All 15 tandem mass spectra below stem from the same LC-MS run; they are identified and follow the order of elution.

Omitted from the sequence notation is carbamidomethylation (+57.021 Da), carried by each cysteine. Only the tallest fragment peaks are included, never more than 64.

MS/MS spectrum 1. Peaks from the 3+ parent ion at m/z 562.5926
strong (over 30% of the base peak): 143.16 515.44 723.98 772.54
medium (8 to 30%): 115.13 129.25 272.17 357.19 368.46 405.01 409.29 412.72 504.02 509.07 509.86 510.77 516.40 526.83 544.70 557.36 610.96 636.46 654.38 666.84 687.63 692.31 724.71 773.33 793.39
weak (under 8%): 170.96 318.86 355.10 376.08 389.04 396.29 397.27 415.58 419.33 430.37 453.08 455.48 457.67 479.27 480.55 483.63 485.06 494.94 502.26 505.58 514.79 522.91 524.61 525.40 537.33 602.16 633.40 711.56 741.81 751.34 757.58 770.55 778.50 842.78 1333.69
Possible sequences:
1. AAPNDGTHEGPTEHPR 99%
Modified residues: none
Share of listed intensity explained: 37%
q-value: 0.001
Peak assignments: {"115.13": "a_2", "143.16": "b_2", "272.17": "y_2", "397.27": "y_7(2+)", "409.29": "y_3", "515.44": "y_14(3+) or b_11-H2O(2+)", "524.61": "b_11(2+)", "666.84": "y_12(2+)", "723.98": "y_13(2+)", "772.54": "y_14(2+)", "793.39": "y_7"}

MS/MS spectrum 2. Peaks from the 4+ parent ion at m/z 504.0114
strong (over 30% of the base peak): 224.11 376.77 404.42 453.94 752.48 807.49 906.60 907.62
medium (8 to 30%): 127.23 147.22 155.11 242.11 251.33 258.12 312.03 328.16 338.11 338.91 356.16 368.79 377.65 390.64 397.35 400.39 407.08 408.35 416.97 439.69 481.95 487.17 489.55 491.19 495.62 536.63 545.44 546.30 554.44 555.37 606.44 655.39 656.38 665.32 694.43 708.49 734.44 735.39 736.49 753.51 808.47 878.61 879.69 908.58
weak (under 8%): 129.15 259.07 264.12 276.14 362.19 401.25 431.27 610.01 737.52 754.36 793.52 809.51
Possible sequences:
1. LHRSELAVPGSNPTFMEK 99%
Modified residues: none
Share of listed intensity explained: 56%
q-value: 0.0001
Peak assignments: {"129.15": "y_1-H2O", "147.22": "y_1", "251.33": "b_2", "276.14": "y_2", "368.79": "b_6(2+)", "376.77": "y_6(2+)", "404.42": "b_7(2+)", "453.94": "b_8(2+) or b_13(3+)", "554.44": "y_10(2+) or y_4", "655.39": "y_5", "708.49": "a_6", "734.44": "y_6-H2O", "736.49": "b_6", "737.52": "b_6 M+1", "752.48": "y_6", "753.51": "y_6 M+1", "807.49": "b_7", "808.47": "b_7 M+1", "878.61": "a_8", "906.60": "b_8", "907.62": "b_8 M+1"}

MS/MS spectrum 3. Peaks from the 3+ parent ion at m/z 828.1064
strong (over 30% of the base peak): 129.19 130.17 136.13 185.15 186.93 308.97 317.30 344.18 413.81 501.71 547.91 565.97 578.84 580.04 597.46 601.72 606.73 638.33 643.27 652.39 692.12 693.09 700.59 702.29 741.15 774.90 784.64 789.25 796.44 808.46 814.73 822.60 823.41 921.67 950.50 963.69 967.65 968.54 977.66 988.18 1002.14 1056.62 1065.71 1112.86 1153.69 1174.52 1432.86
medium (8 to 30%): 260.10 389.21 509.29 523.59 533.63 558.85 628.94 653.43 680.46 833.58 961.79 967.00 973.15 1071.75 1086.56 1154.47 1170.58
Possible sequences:
1. KLKPEEYQGGVTSVSNLGMFGIK 90%
Modified residues: none
Share of listed intensity explained: 17%
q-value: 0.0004
Peak assignments: {"129.19": "y_1-H2O", "136.13": "imm Y", "260.10": "y_2", "317.30": "y_3", "533.63": "y_10(2+)", "565.97": "b_10(2+)", "652.39": "y_6", "653.43": "y_6 M+1", "1065.71": "y_10"}

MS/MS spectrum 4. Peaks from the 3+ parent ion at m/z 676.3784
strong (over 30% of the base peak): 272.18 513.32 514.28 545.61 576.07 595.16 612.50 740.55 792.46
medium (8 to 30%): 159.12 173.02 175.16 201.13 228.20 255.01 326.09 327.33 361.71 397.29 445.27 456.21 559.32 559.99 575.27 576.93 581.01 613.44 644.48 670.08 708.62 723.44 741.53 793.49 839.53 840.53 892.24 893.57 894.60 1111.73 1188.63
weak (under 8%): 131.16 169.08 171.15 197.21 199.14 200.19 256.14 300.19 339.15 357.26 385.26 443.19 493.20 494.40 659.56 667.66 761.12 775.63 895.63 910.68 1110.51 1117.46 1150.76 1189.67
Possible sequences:
1. WLAGHQVPVEAVQVGAIPR 99%
Modified residues: none
Share of listed intensity explained: 57%
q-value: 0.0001
Peak assignments: {"159.12": "imm W", "175.16": "y_1", "272.18": "y_2", "300.19": "b_2", "385.26": "y_3", "445.27": "b_8(2+)", "456.21": "y_4 or y_9(2+)", "513.32": "y_5", "514.28": "y_5 M+1", "559.32": "b_10(2+)", "595.16": "b_11(2+)", "612.50": "y_6", "613.44": "y_6 M+1", "644.48": "b_12(2+)", "708.62": "b_13(2+)", "740.55": "y_7", "741.53": "y_7 M+1", "792.46": "b_7", "793.49": "b_7 M+1", "839.53": "y_8", "840.53": "y_8 M+1", "893.57": "y_9-NH3", "910.68": "y_9", "1117.46": "b_10", "1188.63": "b_11", "1189.67": "b_11 M+1"}

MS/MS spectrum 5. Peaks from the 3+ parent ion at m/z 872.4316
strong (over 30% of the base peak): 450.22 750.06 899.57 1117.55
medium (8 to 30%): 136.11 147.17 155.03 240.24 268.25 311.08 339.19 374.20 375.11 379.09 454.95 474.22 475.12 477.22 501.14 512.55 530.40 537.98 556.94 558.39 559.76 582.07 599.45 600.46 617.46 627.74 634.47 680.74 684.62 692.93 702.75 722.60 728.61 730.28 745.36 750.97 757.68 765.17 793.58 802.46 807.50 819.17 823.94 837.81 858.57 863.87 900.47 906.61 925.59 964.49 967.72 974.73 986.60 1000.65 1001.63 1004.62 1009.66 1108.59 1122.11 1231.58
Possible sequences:
1. RIGEETACSLPGIACTPGPVTCLR 90%
Modified residues: only the fixed ones
Share of listed intensity explained: 34%
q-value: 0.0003
Peak assignments: {"450.22": "y_8(2+) or b_8-H2O(2+)", "728.61": "b_14(2+)", "745.36": "y_6", "750.06": "y_14(2+)", "802.46": "y_7", "899.57": "y_8", "900.47": "y_8 M+1", "1000.65": "y_9", "1004.62": "b_9", "1117.55": "b_10", "1231.58": "y_11"}

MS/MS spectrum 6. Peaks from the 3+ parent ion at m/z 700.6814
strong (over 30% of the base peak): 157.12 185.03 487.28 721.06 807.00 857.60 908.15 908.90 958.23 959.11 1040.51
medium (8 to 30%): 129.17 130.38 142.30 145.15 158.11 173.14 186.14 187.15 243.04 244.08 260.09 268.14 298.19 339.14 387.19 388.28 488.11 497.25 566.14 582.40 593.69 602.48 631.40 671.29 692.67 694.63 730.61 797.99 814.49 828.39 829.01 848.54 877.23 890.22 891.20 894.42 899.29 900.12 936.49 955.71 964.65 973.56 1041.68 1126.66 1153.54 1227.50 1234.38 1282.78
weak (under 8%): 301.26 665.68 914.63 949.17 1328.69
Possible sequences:
1. ATITTGDGTEIFYKDWGPK 99%
Modified residues: none
Share of listed intensity explained: 44%
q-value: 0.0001
Peak assignments: {"129.17": "y_1-H2O", "145.15": "a_2", "173.14": "b_2", "268.14": "b_3-H2O", "301.26": "y_3", "387.19": "b_4", "487.28": "y_4", "488.11": "y_4 M+1", "692.67": "y_11(2+)", "694.63": "p-H2O(3+)", "721.06": "y_12(2+)", "797.99": "y_14-H2O(2+)", "807.00": "y_14(2+)", "848.54": "y_15-H2O(2+)", "857.60": "y_15(2+)", "908.15": "y_16(2+)", "964.65": "y_17(2+)", "1040.51": "y_8", "1041.68": "y_8 M+1", "1153.54": "y_9", "1282.78": "y_10"}

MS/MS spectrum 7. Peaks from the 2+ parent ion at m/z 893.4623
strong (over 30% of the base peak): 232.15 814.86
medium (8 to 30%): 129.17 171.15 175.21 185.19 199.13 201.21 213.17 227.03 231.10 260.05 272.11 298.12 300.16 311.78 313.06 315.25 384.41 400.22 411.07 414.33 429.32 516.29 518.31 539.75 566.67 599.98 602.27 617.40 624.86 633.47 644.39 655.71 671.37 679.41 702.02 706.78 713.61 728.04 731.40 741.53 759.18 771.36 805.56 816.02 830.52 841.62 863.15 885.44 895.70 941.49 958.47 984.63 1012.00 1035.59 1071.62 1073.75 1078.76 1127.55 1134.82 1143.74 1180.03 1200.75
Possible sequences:
1. SAPEAMGALKDALALDGR 90%
Modified residues: none
Share of listed intensity explained: 24%
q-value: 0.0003
Peak assignments: {"175.21": "y_1", "232.15": "y_2", "644.39": "b_7 or y_6", "814.86": "y_16(2+)", "830.52": "y_8", "958.47": "y_9", "1071.62": "b_11 or y_10"}

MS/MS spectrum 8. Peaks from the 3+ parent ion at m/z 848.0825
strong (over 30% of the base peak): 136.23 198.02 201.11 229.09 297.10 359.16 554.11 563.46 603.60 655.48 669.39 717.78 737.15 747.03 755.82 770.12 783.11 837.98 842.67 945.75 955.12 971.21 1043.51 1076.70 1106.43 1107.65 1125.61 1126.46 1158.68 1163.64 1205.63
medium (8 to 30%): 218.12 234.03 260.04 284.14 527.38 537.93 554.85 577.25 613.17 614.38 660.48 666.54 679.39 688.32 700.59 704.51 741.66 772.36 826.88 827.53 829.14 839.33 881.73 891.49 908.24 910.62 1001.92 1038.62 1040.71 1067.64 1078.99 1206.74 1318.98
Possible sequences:
1. DLYNKDLDEVLVSGEDAYREAK 99%
Modified residues: none
Share of listed intensity explained: 38%
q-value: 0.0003
Peak assignments: {"136.23": "imm Y", "201.11": "a_2", "218.12": "y_2", "229.09": "b_2", "554.11": "b_9(2+)", "563.46": "y_10(2+)", "603.60": "b_10(2+)", "613.17": "y_11(2+)", "666.54": "y_5", "669.39": "y_12(2+)", "700.59": "b_12-H2O(2+)", "717.78": "y_19(3+)", "737.15": "y_6", "772.36": "y_20(3+) or b_14-H2O(2+)", "955.12": "y_17(2+)", "1038.62": "y_9", "1106.43": "b_9", "1125.61": "y_10", "1126.46": "y_10 M+1", "1205.63": "b_10", "1206.74": "b_10 M+1"}

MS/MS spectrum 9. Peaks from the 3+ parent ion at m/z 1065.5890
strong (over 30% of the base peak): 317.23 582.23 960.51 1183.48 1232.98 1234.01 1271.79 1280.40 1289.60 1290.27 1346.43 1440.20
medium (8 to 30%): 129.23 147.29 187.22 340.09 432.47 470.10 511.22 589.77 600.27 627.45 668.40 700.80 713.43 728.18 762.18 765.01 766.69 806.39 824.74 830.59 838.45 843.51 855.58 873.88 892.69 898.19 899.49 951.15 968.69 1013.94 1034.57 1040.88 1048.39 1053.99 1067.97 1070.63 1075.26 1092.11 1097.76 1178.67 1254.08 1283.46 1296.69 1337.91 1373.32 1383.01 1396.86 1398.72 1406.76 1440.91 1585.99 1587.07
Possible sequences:
1. SASASTIIVGDKNVELPIKTGTIGPDVVDIGK 90%
Modified residues: none
Share of listed intensity explained: 44%
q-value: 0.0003
Peak assignments: {"129.23": "y_1-H2O", "147.29": "y_1", "187.22": "y_2-NH3", "317.23": "y_3 or b_4", "432.47": "y_4", "600.27": "b_7-H2O", "700.80": "y_14(2+)", "713.43": "b_8-H2O", "830.59": "b_9", "899.49": "y_9", "960.51": "y_28(3+) or b_29(3+)", "1092.11": "b_22(2+)", "1183.48": "y_23(2+)", "1232.98": "y_24(2+)", "1271.79": "y_13", "1280.40": "y_25-H2O(2+)", "1283.46": "b_26(2+)", "1289.60": "y_25(2+)", "1373.32": "b_28-H2O(2+)", "1440.20": "y_28(2+) or b_29(2+)", "1585.99": "b_16", "1587.07": "b_16 M+1"}

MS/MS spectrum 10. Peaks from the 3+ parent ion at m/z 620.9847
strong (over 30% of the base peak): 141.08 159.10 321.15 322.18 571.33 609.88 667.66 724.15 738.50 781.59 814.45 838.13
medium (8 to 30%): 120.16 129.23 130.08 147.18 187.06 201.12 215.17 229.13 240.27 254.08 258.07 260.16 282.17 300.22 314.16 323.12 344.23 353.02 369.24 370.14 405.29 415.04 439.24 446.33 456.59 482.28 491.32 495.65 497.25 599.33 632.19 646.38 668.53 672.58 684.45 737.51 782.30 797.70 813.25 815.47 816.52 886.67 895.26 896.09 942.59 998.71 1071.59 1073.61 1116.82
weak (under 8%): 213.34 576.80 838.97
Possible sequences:
1. ADLDLDFEKPAAEWIK 99%
Modified residues: none
Share of listed intensity explained: 51%
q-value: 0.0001
Peak assignments: {"120.16": "imm F", "147.18": "y_1", "159.10": "imm W", "187.06": "b_2", "260.16": "y_2", "282.17": "b_3-H2O", "300.22": "b_3", "322.18": "b_6(2+)", "415.04": "b_4", "446.33": "y_3", "599.33": "b_11-H2O(2+)", "609.88": "y_10(2+)", "646.38": "y_5", "667.66": "y_11(2+)", "724.15": "y_12(2+)", "781.59": "y_13(2+)", "814.45": "y_7", "815.47": "y_7 M+1", "838.13": "y_14(2+)", "942.59": "y_8", "1071.59": "y_9"}

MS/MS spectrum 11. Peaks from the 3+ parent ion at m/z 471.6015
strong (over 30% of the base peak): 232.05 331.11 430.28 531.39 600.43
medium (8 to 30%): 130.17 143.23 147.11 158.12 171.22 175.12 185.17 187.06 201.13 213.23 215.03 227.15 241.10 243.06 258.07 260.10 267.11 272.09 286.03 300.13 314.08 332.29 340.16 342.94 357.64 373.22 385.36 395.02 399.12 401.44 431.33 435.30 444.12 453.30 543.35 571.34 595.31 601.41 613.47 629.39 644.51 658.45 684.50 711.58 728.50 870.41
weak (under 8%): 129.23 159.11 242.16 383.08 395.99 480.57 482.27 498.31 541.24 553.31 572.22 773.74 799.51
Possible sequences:
1. WVVIDAEGLVVGR 99%
Modified residues: none
Share of listed intensity explained: 50%
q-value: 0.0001
Peak assignments: {"158.12": "y_1-NH3", "175.12": "y_1", "232.05": "y_2", "258.07": "a_2", "286.03": "b_2", "331.11": "y_3", "342.94": "b_6(2+)", "385.36": "b_3", "430.28": "y_4", "431.33": "y_4 M+1", "498.31": "b_4", "543.35": "y_5", "595.31": "b_5-H2O", "600.43": "y_6", "601.41": "y_6 M+1", "613.47": "b_5", "684.50": "b_6", "870.41": "b_8"}

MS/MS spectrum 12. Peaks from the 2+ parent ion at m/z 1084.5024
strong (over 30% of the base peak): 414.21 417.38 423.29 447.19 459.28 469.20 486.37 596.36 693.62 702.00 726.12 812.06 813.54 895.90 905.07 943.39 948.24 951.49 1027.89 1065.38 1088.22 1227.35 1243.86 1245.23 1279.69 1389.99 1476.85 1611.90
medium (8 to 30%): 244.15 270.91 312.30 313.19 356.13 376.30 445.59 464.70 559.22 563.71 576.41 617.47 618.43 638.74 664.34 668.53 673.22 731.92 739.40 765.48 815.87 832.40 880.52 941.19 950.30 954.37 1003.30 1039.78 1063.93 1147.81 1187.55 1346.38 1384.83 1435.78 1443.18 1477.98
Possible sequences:
1. PTVFLDCDGVLADFDAGAER 90%
Modified residues: only the fixed ones
Share of listed intensity explained: 10%
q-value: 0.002
Peak assignments: {"668.53": "y_13(2+)", "673.22": "b_6", "739.40": "y_14-H2O(2+)", "765.48": "y_7", "880.52": "y_8", "948.24": "b_8", "951.49": "y_9"}

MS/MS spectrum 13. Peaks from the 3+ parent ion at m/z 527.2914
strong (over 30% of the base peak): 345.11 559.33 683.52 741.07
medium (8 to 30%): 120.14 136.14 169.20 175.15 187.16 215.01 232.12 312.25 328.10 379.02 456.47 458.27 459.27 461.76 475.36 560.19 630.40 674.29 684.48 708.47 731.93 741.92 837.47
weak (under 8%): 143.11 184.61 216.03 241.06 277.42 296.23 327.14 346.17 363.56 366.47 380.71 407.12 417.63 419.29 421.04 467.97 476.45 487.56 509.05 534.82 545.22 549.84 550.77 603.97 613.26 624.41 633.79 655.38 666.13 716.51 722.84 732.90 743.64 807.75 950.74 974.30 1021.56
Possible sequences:
1. VDGFRFDLATILGR 99%
Modified residues: none
Share of listed intensity explained: 55%
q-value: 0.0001
Peak assignments: {"120.14": "imm F", "175.15": "y_1", "187.16": "a_2", "215.01": "b_2", "232.12": "y_2", "327.14": "y_3-H2O", "328.10": "y_3-NH3", "345.11": "y_3", "458.27": "y_4", "559.33": "y_5", "560.19": "y_5 M+1", "630.40": "y_6", "683.52": "y_12(2+)", "731.93": "y_13-H2O(2+)", "741.07": "y_13(2+)", "837.47": "b_7", "1021.56": "b_9"}

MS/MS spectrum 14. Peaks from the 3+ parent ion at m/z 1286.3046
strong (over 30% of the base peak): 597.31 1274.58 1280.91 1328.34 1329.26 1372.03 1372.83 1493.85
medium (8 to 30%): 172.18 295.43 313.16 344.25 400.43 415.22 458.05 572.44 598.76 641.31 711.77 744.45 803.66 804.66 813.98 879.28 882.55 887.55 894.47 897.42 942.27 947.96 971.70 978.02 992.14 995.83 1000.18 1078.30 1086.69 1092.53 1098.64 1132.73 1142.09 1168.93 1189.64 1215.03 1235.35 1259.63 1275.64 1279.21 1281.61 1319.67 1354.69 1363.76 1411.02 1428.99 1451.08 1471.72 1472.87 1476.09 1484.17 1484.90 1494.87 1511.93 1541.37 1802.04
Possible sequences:
1. QALGEDFIQLSGEDATALGFNAHGGVGCISVVSNVAPR 90%
Modified residues: only the fixed ones
Share of listed intensity explained: 25%
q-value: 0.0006
Peak assignments: {"172.18": "a_2 or y_3(2+)", "313.16": "b_3", "597.31": "b_6-NH3", "897.42": "y_18(2+)", "1098.64": "b_10-NH3", "1142.09": "y_23(2+)", "1235.35": "y_25(2+)", "1259.63": "b_12", "1328.34": "y_27(2+)", "1372.03": "y_28(2+)", "1471.72": "y_15", "1472.87": "y_15 M+1"}

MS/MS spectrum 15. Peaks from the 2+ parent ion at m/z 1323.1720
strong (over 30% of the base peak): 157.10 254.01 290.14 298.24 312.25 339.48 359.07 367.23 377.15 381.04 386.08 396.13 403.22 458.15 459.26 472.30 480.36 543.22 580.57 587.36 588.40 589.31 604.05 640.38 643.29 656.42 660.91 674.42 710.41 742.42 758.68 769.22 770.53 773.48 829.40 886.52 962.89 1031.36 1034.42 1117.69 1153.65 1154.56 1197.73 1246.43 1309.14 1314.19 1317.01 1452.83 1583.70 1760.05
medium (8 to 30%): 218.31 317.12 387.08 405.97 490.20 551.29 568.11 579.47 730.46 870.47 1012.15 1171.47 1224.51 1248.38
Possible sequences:
1. AIICESIVNPCATVMDIEGIAAVAK 90%
Modified residues: only the fixed ones
Share of listed intensity explained: 27%
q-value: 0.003
Peak assignments: {"157.10": "a_2", "218.31": "y_2", "298.24": "b_3", "317.12": "y_3", "459.26": "y_5", "587.36": "b_5", "656.42": "b_6-H2O", "674.42": "b_6", "758.68": "y_8", "886.52": "b_8", "1117.69": "y_11", "1314.19": "p-H2O(2+)", "1760.05": "y_17"}

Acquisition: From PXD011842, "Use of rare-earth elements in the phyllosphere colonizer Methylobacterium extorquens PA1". The sample derives from Methylorubrum extorquens PA1. Sample details: strain: PA1; material: bacterial cells. Cleavage enzyme: trypsin. Spectra were recorded on Orbitrap Fusion using HCD fragmentation. The fragment scans are low resolution (about ±0.5 m/z).